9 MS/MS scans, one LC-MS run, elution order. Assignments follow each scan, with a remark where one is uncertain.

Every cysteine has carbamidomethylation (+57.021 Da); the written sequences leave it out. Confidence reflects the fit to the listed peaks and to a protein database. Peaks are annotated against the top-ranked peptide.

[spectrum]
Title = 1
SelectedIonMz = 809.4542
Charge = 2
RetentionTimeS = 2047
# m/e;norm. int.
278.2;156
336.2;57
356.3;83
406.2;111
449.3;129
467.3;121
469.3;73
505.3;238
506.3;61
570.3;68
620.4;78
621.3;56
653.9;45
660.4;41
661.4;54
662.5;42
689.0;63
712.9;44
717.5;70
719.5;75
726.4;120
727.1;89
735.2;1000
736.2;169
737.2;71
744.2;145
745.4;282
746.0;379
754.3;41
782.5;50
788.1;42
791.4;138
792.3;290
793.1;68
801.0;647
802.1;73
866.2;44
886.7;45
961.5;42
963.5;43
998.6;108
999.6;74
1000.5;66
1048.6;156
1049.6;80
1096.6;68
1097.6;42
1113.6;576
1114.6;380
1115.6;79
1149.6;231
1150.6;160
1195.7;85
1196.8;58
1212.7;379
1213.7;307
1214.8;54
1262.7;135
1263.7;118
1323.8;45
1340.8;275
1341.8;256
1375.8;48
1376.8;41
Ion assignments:
ion	m/z
y2	278.2
b3	356.3
y3	406.2
b4	469.3
y4	505.3
y4 isotope	506.3
b5	570.3
y5	620.4
b13²⁺	735.2
y13²⁺	745.4
y8	961.5
b9	998.6
b9 isotope	999.6
y9	1048.6
y9 isotope	1049.6
b10-NH3	1096.6
b10-NH3 isotope	1097.6
b10	1113.6
b10 isotope	1114.6
y10	1149.6
y10 isotope	1150.6
b11-NH3	1195.7
b11-NH3 isotope	1196.8
b11	1212.7
b11 isotope	1213.7
y11	1262.7
y11 isotope	1263.7
b12-NH3	1323.8
b12	1340.8
b12 isotope	1341.8
y12	1375.8
y12 isotope	1376.8
Sequence: KNILTSNNIDVKKM [99%]
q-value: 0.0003

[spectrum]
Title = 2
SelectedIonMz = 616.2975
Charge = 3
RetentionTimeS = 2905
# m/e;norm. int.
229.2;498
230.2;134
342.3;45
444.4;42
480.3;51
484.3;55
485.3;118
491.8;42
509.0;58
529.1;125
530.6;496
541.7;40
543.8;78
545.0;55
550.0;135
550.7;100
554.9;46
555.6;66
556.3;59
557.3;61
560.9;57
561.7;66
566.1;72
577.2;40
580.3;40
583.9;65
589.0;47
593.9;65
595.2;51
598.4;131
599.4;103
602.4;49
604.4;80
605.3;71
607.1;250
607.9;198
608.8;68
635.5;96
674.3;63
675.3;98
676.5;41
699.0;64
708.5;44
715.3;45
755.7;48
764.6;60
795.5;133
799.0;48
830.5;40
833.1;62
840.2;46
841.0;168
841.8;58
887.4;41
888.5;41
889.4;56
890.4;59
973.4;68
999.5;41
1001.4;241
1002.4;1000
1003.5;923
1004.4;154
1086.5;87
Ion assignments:
ion	m/z
y8²⁺	444.4
b9²⁺	480.3
b5-NH3	484.3
b6-H2O	598.4
y5	602.4
y11-H2O²⁺ or y11-NH3²⁺	607.1
b7	715.3
b15²⁺	764.6
b16²⁺	833.1
y8	887.4
Sequence: RVSASDVDEGNNGLIHY picked at isotope +1 [98%]
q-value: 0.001

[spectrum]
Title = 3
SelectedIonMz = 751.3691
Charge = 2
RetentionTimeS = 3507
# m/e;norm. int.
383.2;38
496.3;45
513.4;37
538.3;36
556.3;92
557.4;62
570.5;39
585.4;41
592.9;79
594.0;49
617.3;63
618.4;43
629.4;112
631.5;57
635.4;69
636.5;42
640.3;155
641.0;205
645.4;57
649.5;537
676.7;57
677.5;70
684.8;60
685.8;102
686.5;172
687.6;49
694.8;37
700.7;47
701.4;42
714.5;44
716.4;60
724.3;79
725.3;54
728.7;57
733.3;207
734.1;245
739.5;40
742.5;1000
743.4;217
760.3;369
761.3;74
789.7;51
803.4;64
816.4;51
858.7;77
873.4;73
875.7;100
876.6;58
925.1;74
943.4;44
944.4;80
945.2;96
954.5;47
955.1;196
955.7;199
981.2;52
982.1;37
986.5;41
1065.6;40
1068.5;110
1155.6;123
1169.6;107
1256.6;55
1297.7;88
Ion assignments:
ion	m/z
b5	629.4
b11²⁺	649.5
b6-H2O	724.3
y6	760.3
y6 isotope	761.3
y7	873.4
b8	954.5
b9	1068.5
b10	1169.6
b11	1297.7
Sequence: ITEERIPN[Deamidated]NTQW [75%]; else ITEERIPNN[Deamidated]TQW [20%]
The doubt is over which residue is modified.

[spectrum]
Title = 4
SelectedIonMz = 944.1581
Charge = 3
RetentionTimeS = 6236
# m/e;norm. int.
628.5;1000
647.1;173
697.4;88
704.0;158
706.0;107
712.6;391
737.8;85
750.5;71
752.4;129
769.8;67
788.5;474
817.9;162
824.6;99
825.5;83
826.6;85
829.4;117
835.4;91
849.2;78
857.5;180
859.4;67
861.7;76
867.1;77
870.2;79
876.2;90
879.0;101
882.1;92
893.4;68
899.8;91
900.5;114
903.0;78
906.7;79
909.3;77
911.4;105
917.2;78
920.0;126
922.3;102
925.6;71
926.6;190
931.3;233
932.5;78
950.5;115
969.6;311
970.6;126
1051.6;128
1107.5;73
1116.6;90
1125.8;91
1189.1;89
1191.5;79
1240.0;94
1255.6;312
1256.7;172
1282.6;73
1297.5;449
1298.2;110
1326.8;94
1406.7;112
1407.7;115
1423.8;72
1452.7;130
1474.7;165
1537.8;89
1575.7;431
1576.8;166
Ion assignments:
ion	m/z
b11²⁺	647.1
b12²⁺	704.0
y12²⁺	712.6
b13²⁺	752.4
y13²⁺	769.8
b7	835.4
b15²⁺	857.5
b16²⁺	931.3
b8	950.5
y8	969.6
y8 isotope	970.6
y9	1116.6
y19²⁺	1125.8
y21²⁺	1240.0
y22²⁺	1297.5
y11	1326.8
b12	1406.7
b12 isotope	1407.7
y12	1423.8
y13	1537.8
Sequence: HVDVEVRDINDNPPLFPVEEQRVL picked at isotope +1 [90%]
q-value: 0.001

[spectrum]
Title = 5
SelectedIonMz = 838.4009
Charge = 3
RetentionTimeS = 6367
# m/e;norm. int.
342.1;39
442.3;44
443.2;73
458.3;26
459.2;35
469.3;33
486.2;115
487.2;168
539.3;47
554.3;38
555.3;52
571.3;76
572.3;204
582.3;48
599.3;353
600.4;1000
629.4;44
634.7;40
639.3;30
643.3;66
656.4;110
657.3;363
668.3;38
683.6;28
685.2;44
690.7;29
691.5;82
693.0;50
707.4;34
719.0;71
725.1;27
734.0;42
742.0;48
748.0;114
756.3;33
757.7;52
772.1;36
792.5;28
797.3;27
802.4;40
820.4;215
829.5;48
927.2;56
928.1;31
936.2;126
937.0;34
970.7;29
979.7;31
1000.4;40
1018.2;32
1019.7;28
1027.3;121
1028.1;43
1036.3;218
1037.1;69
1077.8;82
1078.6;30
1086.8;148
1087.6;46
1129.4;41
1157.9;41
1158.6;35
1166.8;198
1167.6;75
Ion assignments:
ion	m/z
y2	342.1
y3	443.2
b5-H2O	555.3
b11²⁺	599.3
b13²⁺	693.0
b18²⁺	936.2
b19²⁺	979.7
y9	1000.4
b20-H2O²⁺	1027.3
b20²⁺	1036.3
b21-H2O²⁺	1077.8
b21²⁺	1086.8
y10	1129.4
b22²⁺	1166.8
Sequence: KSPIFGPEEVNSVEGNSVSITCY [90%]
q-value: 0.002

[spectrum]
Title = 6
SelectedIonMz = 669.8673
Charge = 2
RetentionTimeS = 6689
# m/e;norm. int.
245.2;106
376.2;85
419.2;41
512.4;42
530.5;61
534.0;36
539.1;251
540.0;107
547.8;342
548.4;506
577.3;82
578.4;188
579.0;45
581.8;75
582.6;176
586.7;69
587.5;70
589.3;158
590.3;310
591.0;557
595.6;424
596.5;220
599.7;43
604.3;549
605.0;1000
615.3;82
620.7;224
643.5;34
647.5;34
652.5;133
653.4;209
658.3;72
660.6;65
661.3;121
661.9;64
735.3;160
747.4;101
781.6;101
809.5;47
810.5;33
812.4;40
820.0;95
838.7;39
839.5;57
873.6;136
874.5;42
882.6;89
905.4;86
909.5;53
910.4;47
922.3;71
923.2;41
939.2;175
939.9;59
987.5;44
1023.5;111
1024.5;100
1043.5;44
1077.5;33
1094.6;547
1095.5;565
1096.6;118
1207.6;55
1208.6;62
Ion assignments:
ion	m/z
y2	245.2
b10²⁺	547.8
b11²⁺	604.3
y7	809.5
y8-NH3	905.4
b8	909.5
y9 or b9	1023.5
b10-NH3	1077.5
b10	1094.6
b11	1207.6
Sequence: SN[Deamidated]LTLEHINAIL [85%]; else SNLTLEHIN[Deamidated]AIL [5%]
The doubt is over which residue is modified.
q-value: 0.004

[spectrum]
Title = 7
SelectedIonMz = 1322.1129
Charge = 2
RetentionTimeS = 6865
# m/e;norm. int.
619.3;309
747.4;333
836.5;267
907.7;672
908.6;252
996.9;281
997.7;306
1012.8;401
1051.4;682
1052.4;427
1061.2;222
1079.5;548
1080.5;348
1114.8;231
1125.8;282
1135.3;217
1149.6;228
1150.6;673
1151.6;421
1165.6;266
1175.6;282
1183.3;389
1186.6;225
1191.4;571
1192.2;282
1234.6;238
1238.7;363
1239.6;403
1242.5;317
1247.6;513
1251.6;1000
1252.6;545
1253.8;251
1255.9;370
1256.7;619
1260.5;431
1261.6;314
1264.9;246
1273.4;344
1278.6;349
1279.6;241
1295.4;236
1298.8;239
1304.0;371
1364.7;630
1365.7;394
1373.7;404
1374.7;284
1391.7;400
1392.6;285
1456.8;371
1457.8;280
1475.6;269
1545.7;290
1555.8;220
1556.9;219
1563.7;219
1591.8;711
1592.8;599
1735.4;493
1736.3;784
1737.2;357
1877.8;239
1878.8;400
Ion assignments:
ion	m/z
b8-H2O	619.3
b10-H2O	747.4
y7	836.5
b14	1051.4
b14 isotope	1052.4
y9	1079.5
y9 isotope	1080.5
y10	1150.6
y10 isotope	1151.6
b16	1165.6
y11-NH3	1234.6
y11	1251.6
y11 isotope	1252.6
b17-H2O	1260.5
b17-H2O isotope	1261.6
y27²⁺	1264.9
b17	1278.6
b17 isotope	1279.6
y12	1364.7
y12 isotope	1365.7
b18	1391.7
b18 isotope	1392.6
b20-H2O	1545.7
b20	1563.7
y15	1591.8
y15 isotope	1592.8
y19	1877.8
Sequence: GGFGGFGGGAGGGDGGILTANEKSTMQEL picked at isotope +1 [85%]; else something unlisted [15%]
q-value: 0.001

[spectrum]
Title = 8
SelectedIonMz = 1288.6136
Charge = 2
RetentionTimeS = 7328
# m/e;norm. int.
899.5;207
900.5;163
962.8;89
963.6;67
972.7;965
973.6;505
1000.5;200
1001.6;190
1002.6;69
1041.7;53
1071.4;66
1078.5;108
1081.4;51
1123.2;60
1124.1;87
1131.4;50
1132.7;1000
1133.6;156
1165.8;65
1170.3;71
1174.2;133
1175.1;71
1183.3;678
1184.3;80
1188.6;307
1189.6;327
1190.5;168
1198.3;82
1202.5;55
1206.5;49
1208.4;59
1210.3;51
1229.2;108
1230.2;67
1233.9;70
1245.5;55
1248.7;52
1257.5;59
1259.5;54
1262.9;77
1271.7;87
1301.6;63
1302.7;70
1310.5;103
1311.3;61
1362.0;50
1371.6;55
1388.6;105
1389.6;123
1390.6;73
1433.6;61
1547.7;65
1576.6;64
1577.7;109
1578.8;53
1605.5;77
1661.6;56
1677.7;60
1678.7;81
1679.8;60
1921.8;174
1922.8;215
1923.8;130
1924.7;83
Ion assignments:
ion	m/z
y8	899.5
y9	1000.5
y11	1188.6
b23²⁺	1198.3
b12-H2O	1257.5
y12	1301.6
b13-NH3	1371.6
b13	1388.6
y14	1547.7
b15	1576.6
b16	1677.7
Sequence: IVTPSGCGEQN[Deamidated]MIGMTPTVIAVHY [70%]; else something unlisted [30%]

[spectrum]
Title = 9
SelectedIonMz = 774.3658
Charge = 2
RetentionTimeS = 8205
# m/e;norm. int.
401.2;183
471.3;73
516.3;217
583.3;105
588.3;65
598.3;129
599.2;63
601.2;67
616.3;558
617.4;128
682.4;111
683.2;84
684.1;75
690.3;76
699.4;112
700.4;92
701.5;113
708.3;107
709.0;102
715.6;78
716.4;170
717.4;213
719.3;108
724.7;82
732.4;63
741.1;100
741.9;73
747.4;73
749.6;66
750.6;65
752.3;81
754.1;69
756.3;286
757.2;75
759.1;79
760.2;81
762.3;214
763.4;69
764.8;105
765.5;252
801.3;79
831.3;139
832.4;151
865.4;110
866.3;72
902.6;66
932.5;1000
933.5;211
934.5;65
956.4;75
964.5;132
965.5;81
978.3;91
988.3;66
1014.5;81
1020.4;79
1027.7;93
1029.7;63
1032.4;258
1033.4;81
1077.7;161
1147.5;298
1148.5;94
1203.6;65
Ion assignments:
ion	m/z
y4	401.2
y5	516.3
a5	588.3
b5-H2O	598.3
b5	616.3
b5 isotope	617.4
b6-H2O	699.4
y7	716.4
b6	717.4
parent-H2O²⁺	765.5
y8	831.3
b7	832.4
y9	932.5
y9 isotope	933.5
b9-H2O	1014.5
b9	1032.4
b9 isotope	1033.4
b10	1147.5
b10 isotope	1148.5
Sequence: SWN[Deamidated]NITDSLDPATL [65%]; else SWNN[Deamidated]ITDSLDPATL [20%]; else something unlisted [15%]
The doubt is over which residue is modified.

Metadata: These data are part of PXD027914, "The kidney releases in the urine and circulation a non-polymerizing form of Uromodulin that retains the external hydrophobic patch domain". Sampled organism(s): Homo sapiens. Recorded for this sample: method: Orbitrap Fusion Lumos, chymotrypsin digest, CID. Protein cleavage by chymotrypsin. Fragmentation type: CID. Fragment masses are of low resolution, good to about 0.5 m/z.